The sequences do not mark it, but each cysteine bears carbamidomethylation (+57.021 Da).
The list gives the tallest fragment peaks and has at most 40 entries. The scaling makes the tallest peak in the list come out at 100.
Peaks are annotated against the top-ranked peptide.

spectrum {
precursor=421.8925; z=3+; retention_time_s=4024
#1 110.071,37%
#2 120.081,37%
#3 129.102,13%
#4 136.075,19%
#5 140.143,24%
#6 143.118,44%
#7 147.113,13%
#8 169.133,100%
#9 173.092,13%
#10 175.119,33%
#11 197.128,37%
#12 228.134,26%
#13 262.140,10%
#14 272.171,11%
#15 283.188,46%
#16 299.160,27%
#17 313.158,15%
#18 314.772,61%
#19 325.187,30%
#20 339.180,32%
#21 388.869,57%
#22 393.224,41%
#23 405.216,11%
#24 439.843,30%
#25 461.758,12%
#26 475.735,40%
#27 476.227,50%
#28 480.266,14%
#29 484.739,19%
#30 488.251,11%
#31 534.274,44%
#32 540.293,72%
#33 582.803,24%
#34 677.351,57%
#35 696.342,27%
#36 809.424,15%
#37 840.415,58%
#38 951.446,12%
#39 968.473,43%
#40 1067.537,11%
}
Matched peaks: 175.119 = y(1), 393.224 = y(3), 540.293 = y(4), 677.351 = y(5), 339.180 = y(5)++, 840.415 = y(6), 968.473 = y(7), 484.739 = y(7)++, 1067.537 = y(8), 534.274 = y(8)++, 582.803 = y(9)++, 388.869 = y(9)+++, 197.128 = b(2), 262.140 = y(4)-NH3++, 951.446 = y(7)-NH3, 476.227 = y(7)-NH3++, 169.133 = a(2), 228.134 = int(VQ), 325.187 = int(PVQ), 488.251 = int(PVQY), 110.071 = immonium H, 120.081 = immonium F, 136.075 = immonium Y
Candidates, best first:
#1 VPVQYHFAFR (prob. 99%)
Formula: C62H86N16O13
Calculated mass: 1262.6560 Da
Mass error: -0.3 ppm
Explained intensity: 67%
Bond coverage: 8 of 9
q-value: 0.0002
Protein: Bifunctional lycopene cyclase/phytoene synthase (crtYB, Q7Z859)
Taxon: Phaffia rhodozyma

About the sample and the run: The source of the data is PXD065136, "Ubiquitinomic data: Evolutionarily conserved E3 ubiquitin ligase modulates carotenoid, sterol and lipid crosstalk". Species: Phaffia rhodozyma. The study asks how the E3 ubiquitin ligase PTR1 regulates carotenoid, sterol and lipid metabolism in the astaxanthin-producing yeast Xanthophyllomyces dendrorhous. Ubiquitinated peptides from wild-type strain CBS 6938 cells were compared with those from a PTR1-disrupted mutant. Enzyme: trypsin. Acquisition: HCD on Q Exactive HF-X.